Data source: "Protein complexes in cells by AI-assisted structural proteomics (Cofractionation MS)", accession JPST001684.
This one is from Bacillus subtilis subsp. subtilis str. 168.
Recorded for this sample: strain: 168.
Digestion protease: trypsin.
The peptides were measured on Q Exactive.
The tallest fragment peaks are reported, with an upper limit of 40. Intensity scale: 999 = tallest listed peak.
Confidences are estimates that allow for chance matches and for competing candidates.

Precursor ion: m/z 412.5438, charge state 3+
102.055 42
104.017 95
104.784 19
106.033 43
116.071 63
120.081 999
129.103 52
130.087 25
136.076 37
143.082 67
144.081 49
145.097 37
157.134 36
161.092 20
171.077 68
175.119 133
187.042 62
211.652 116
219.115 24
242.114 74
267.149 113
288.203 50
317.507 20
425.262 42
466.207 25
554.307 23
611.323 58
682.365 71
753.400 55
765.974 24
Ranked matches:
1) FFSTAAGEHLR, 0.99
PTMs: none
Elemental formula: C56H82N16O16
Mass error: +0.1 ppm
Matched intensity: 65%
Protein match: AB hydrolase superfamily protein YdjP (ydjP, O34592)
Position in protein: 220-230
Taxon: Bacillus subtilis
Stretches of unproven order: F1-T4
Labelled peaks:
102.055 42 Imm-E
104.017 95 ?
104.784 19 ?
106.033 43 ?
116.071 63 ?
120.081 999 Imm-F
129.103 52 ?
130.087 25 ?
136.076 37 ?
143.082 67 internal AA
144.081 49 ?
145.097 37 ?
157.134 36 ?
161.092 20 ?
171.077 68 ?
175.119 133 y1
187.042 62 ?
211.652 116 ?
219.115 24 ?
242.114 74 ?
267.149 113 a2
288.203 50 y2
317.507 20 ?
425.262 42 y3
466.207 25 ?
554.307 23 y4
611.323 58 y5
682.365 71 y6
753.400 55 y7
765.974 24 ?